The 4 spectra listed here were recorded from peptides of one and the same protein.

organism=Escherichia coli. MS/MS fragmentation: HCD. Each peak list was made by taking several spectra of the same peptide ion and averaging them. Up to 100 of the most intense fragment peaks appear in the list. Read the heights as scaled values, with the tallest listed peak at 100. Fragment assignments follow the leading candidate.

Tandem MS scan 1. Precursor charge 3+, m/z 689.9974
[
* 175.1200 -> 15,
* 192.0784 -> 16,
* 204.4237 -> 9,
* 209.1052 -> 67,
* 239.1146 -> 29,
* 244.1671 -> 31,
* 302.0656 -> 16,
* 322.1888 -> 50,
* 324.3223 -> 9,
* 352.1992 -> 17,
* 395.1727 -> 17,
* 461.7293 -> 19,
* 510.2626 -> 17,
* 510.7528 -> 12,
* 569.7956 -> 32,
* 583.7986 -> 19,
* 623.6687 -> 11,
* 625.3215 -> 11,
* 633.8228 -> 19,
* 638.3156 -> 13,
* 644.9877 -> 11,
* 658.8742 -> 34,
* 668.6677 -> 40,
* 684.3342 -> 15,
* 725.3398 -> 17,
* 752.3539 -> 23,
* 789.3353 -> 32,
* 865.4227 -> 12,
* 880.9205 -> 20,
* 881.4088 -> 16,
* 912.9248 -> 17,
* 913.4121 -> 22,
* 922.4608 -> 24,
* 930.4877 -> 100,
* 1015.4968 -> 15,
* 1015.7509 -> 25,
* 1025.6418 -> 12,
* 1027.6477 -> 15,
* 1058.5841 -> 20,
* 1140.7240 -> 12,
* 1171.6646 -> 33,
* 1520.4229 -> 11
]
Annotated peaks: 175.12 y1, 239.11 b2, 395.17 y6++, 461.73 b8++, 510.26 b9++, 583.80 b10++, 668.67 p-CH4SO+++, 684.33 p-NH3+++, 725.34 y6-CH4SO, 752.35 b6, 789.34 y6, 865.42 b7, 881.41 b15-H2O++, 922.46 b8
Assignment: THRNQDLGPFISHEM(ox)NR
Chance of being right: 99%

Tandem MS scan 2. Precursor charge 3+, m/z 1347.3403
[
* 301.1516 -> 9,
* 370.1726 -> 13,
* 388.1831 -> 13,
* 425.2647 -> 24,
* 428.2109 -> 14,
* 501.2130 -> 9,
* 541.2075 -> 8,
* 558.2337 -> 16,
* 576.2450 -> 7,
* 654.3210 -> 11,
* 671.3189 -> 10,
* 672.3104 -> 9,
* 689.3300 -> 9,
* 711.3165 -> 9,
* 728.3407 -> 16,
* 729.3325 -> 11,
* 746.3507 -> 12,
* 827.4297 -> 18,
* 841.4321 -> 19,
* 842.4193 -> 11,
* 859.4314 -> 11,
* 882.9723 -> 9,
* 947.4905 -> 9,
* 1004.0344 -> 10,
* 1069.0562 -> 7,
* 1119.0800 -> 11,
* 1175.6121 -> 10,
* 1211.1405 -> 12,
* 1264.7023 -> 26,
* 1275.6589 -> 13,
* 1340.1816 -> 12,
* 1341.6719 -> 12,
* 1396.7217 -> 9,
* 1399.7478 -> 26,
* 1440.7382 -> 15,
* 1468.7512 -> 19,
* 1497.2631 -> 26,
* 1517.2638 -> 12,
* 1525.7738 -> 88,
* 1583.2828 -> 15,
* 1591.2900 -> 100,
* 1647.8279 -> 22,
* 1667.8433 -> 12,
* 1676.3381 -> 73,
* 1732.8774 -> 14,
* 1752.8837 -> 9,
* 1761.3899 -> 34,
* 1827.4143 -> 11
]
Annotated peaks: 301.15 b3, 370.17 b4-H2O, 388.18 b4, 425.26 y3, 501.21 b5-H2O, 558.23 b6-H2O, 576.25 b6, 671.32 b7-H2O, 672.31 b7-NH3, 689.33 b7, 728.34 b8-H2O, 729.33 b8-NH3, 746.35 b8, 841.43 b9-H2O, 859.43 b9, 882.97 y16++, 947.49 y17++, 1004.03 y18++, 1119.08 y20++, 1175.61 y21++, 1211.14 y22++, 1264.70 y11, 1275.66 y23++, 1340.18 y24++, 1341.67 p-NH3+++, 1396.72 y25++, 1468.75 y27++, 1497.26 y28++, 1517.26 y29-NH3++, 1525.77 y29++, 1591.29 y30++, 1647.83 y31++, 1667.84 y32-NH3++, 1676.34 y32++, 1732.88 y33++, 1752.88 y34-NH3++, 1761.39 y34++
Assignment: SVNSMGLGIMGGGSLEEALTELETGRADAVVVLENDLHR
Chance of being right: 99%

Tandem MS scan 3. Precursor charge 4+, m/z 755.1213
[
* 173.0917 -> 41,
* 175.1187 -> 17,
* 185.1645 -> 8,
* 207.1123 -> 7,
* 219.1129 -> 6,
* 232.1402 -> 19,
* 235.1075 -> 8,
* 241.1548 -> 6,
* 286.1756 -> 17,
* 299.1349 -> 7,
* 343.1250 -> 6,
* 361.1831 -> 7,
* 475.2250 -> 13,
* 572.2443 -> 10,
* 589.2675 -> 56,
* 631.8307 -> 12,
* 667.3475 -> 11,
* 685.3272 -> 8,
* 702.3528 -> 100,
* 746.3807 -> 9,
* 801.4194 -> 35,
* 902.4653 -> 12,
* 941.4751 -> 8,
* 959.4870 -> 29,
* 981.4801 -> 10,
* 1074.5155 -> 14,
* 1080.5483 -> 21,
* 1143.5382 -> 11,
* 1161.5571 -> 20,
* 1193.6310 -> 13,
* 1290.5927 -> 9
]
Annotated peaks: 173.09 b2, 175.12 y1, 207.11 int(SF-CO), 219.11 int(FA), 232.14 y2, 235.11 int(SF), 286.18 b3, 361.18 y3, 475.23 y4, 572.24 y5-NH3, 589.27 y5, 631.83 b12-H2O++, 667.35 b13-H2O++, 685.33 y6-NH3, 702.35 y6, 746.38 b15-H2O++, 801.42 y7, 902.47 y8, 941.48 y9-H2O, 959.49 y9, 981.48 b9, 1074.52 y10, 1080.55 b10, 1143.54 y11-H2O, 1161.56 y11, 1193.63 b11, 1290.59 y12
Assignment: TAIMENAHLVLSAASFAESDGTVINNEGR
Chance of being right: 99%

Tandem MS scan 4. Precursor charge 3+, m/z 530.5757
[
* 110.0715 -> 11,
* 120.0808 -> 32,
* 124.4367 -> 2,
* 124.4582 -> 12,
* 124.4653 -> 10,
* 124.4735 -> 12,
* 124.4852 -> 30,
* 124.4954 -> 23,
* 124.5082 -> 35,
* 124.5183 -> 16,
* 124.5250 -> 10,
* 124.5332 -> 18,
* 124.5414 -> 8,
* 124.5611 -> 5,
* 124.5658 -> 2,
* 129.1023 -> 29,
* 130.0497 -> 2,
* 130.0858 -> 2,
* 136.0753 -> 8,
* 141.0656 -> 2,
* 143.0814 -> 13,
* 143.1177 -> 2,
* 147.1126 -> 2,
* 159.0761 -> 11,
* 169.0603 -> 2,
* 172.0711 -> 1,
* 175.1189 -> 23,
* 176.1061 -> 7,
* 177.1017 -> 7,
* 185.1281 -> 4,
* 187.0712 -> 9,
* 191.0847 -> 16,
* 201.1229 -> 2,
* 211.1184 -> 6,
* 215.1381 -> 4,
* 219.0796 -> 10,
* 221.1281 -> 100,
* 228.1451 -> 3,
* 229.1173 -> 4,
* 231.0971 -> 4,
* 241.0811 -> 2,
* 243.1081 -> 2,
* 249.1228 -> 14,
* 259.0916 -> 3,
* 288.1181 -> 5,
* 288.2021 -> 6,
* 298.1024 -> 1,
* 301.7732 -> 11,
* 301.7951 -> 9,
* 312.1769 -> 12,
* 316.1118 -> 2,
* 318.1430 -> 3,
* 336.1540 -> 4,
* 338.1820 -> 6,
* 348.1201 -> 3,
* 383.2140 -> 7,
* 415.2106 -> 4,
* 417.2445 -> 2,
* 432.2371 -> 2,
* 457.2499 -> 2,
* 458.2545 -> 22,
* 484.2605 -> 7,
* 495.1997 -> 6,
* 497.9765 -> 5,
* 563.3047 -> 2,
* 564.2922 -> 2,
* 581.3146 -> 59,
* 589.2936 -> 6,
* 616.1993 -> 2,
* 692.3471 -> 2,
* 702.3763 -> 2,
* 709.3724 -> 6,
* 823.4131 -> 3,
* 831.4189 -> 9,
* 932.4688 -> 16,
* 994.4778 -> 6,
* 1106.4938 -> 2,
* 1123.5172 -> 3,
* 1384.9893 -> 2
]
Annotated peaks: 110.07 immonium H, 120.08 immonium F, 175.12 y1, 221.13 a2, 249.12 b2, 312.18 y2, 318.14 b3-H2O, 336.15 b3, 348.12 int(SME), 383.21 y3, 484.26 y4, 563.30 y5-H2O, 564.29 y5-NH3, 581.31 y5, 692.35 y6-NH3, 709.37 y6, 823.41 y7, 994.48 y9, 1123.52 y10
Assignment: TFSMEGNNQPTAHR
Chance of being right: 99%

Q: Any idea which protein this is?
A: NADH-quinone oxidoreductase subunit G (nuoG, P33602).

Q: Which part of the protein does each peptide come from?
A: THRNQDLGPFISHEMNR (134-150), SVNSMGLGIMGGGSLEEALTELETGRADAVVVLENDLHR (535-573), TAIMENAHLVLSAASFAESDGTVINNEGR (598-626), TFSMEGNNQPTAHR (735-748).

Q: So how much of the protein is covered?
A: Covered residues: 99/908 (11%).